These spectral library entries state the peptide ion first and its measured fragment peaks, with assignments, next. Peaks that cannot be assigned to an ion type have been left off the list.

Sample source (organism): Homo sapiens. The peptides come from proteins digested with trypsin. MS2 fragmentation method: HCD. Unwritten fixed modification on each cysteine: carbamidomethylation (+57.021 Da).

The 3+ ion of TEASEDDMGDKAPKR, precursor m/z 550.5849
141.066 3 (int(AS-H2O));
159.077 4 (int(AS));
175.119 30 (y1);
203.103 67 (a2);
226.155 3 (int(PK));
231.097 61 (b2);
400.266 42 (y3);
451.747 22 (y8 2+);
471.304 19 (y4);
509.262 16 (y9 2+);
566.774 20 (y10 2+);
599.405 27 (y5);
631.300 6 (y11 2+);
674.812 30 (y12 2+);
701.325 8 (y13-H2O 2+);
710.330 100 (y13 2+);
771.445 35 (y7);
902.480 5 (y8)
Conf.: high, 99%